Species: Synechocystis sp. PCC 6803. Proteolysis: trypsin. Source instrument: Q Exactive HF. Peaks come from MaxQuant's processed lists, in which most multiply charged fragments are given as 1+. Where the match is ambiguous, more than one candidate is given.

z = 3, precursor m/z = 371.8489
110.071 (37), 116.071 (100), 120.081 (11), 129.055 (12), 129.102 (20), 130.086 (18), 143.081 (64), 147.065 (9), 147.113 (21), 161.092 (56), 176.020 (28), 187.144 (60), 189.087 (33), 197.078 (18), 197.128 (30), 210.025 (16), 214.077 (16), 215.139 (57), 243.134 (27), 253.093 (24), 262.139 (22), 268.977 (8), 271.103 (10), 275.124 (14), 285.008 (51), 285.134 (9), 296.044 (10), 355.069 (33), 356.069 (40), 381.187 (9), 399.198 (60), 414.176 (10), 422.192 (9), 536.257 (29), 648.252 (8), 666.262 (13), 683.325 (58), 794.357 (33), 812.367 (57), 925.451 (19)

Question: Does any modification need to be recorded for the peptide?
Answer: The answer is no.

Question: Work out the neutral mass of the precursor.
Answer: 1112.525 Da; that is (m/z − 1.00728) times 3.

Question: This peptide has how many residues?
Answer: The peptide is 9 residues long.

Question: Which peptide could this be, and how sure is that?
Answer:
1) STLEFHHDK [secure, 99%]

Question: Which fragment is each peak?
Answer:
147.113 y_1
262.139 y_2
399.198 y_3
536.257 y_4
683.325 y_5
812.367 y_6
925.451 y_7
189.087 b_2
129.102 y_1-H2O
130.086 y_1-NH3
381.187 y_3-H2O
794.357 y_6-H2O
161.092 a_2
414.176 internal EFH
422.192 internal FHH
110.071 H immonium
120.081 F immonium

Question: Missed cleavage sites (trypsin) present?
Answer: Missed cleavages: none.